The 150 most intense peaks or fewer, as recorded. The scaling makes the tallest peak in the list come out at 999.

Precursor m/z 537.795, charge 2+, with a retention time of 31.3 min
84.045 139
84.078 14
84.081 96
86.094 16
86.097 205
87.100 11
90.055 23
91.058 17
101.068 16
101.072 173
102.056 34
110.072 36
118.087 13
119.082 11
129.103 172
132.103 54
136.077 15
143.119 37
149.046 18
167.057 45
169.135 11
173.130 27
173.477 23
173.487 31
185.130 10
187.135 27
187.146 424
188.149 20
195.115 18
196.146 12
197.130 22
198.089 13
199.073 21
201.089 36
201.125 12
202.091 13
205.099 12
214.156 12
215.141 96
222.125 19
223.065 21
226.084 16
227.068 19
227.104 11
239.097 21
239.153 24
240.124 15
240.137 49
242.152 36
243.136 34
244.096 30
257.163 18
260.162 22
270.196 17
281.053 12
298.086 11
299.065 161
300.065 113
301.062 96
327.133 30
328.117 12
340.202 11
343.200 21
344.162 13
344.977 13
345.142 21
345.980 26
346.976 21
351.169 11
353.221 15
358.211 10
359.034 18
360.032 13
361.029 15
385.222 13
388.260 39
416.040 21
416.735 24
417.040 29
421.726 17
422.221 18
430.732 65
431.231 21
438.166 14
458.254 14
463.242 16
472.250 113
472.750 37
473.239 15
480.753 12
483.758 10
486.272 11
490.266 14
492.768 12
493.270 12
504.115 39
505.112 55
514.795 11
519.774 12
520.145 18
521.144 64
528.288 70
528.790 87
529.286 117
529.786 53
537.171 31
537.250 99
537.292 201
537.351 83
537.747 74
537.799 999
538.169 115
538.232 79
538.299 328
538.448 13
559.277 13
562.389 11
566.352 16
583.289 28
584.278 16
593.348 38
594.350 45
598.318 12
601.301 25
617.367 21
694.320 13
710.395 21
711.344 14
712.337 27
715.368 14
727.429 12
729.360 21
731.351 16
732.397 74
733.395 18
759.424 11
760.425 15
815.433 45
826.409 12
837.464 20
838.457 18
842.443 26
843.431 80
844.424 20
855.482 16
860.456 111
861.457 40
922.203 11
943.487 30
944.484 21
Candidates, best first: {"TLQDTQKQL": "99%"}
Mods: none
Molecular formula: C45H79N13O17
Calculated monoisotopic mass: 1073.5717 Da
Cleavages seen: 7 of 8
From protein: Protein bicaudal D homolog 2 (BICD2, Q8TD16)
Protein positions: 365-373
Protein's organism: Homo sapiens
Order taken from the database: T1-L2
Fragment annotation: immonium Q-17 at 84.045, immonium K-17 at 84.081, immonium L/I at 86.097, immonium L/I M+1 at 87.100, immonium Q at 101.072, y(1) at 132.103, a(2) at 187.146, a(2) M+1 at 188.149, b(2)-18 at 197.130, b(2) at 215.141, y(2)-18 at 242.152, y(2)-17 at 243.136, internal QD at 244.096, internal QK at 257.163, y(2) at 260.162, internal QDT-18 at 327.133, internal TQK-18 at 340.202, b(3) at 343.200, internal QDT at 345.142, internal TQK at 358.211, internal QKQ at 385.222, y(3) at 388.260, y(7)-18^2 at 421.726, y(7)-17^2 at 422.221, y(7)^2 at 430.732, y(7)^2 M+1 at 431.231, b(8)-18^2 at 463.242, b(8)^2 at 472.250, b(8)^2 M+1 at 472.750, internal DTQK at 473.239, internal TQKQ at 486.272, precursor-18^2 at 528.790, precursor-17^2 at 529.286, precursor-17^2 M+1 at 529.786, precursor^2 at 537.799, precursor^2 M+1 at 538.299, b(5) at 559.277, y(5) at 617.367, y(6)-17 at 715.368, y(6) at 732.397, y(6) M+1 at 733.395, b(7) at 815.433, y(7)-18 at 842.443, y(7)-17 at 843.431, y(7) at 860.456, y(7) M+1 at 861.457, b(8) at 943.487, b(8) M+1 at 944.484

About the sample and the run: Sample source (organism): Homo sapiens. Conditions of this sample: run type: fraction series; strain: SK-N-MC expressing HLA-A*02:01; material: cells; health: Ewing sarcoma; treatment: interferon gamma; dose: 100 IU/mL; time: 24 h; extract: HLA class I peptides (bb7.2 immunoprecipitation); fraction: 1. The spectra come from peptides that were not subjected to protease digestion. The instrument was Orbitrap Fusion, and the fragmentation method was HCD.